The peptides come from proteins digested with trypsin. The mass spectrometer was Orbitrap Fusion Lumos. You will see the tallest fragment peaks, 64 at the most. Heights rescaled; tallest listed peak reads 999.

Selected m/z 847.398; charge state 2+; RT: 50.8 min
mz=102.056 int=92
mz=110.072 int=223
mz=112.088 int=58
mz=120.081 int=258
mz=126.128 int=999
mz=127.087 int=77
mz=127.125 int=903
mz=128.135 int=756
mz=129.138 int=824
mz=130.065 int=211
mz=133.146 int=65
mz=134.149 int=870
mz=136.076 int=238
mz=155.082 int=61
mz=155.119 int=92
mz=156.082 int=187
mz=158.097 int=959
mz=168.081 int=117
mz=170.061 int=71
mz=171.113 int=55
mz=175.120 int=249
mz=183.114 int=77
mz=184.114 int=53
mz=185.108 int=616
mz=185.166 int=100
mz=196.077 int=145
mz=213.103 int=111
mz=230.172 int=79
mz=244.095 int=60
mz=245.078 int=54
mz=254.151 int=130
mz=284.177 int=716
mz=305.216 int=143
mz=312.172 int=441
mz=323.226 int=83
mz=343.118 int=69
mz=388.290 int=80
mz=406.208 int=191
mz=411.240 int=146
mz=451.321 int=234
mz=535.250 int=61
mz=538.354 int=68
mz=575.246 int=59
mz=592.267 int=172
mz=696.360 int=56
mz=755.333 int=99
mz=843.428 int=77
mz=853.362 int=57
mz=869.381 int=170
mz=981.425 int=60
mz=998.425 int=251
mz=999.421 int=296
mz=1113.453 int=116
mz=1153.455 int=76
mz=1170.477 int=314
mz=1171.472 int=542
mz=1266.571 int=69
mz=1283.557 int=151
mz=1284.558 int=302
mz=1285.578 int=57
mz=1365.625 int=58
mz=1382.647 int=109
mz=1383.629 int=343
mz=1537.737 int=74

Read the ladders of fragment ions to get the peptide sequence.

The neutral mass of the precursor (m/z 847.398, 2+) is 1692.781 Da.

y-ion series, C-terminus onward, starting at 19.018 (water plus a proton):
y1 175.120: +156.102 = R
y 406.208: +231.088 = a gap, perhaps C + K
y 535.250: +129.042 = E
y 592.267: +57.017 = G
y 755.333: +163.066 = Y
y 869.381: +114.048 = N
y 998.425: +129.044 = E
y 1113.453: +115.028 = D
y 1170.477: +57.024 = G
y 1283.557: +113.080 = L/I
From: last y ion; to: whole peptide (MH+); difference: 410.23 = an unresolved gap

Reading the b ions from the N-terminus, with a proton (1.007) as the start:
b 213.103: +212.096 = a gap, perhaps D + P
b 312.172: +99.069 = V
b 411.240: +99.068 = V

Reading, N- to C-terminus: (212.096 Da)VVLGDENYGE(231.088 Da)R (unresolved stretches are given as masses). L = Leu or Ile.

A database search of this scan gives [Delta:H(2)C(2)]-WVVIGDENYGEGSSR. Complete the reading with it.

212.096 = [Delta:H(2)C(2)]-W (calculated 212.095)
231.088 = GSS (calculated 231.086)
Total: 1692.774 Da calculated, 1692.781 Da from the precursor.

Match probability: 85%
Explained peaks: 102.06 = immonium E, 112.09 = immonium R-17, 136.08 = immonium Y, 175.12 = y1, 185.11 = a1, 213.10 = b1, 244.10 = internal GEG, 284.18 = a2, 312.17 = b2, 406.21 = y4, 411.24 = b3, 535.25 = y5, 575.25 = y6-17, 592.27 = y6, 755.33 = y7, 869.38 = y8, 998.43 = y9, 999.42 = y9 M+1, 1113.45 = y10, 1153.46 = y11-17, 1170.48 = y11, 1283.56 = y12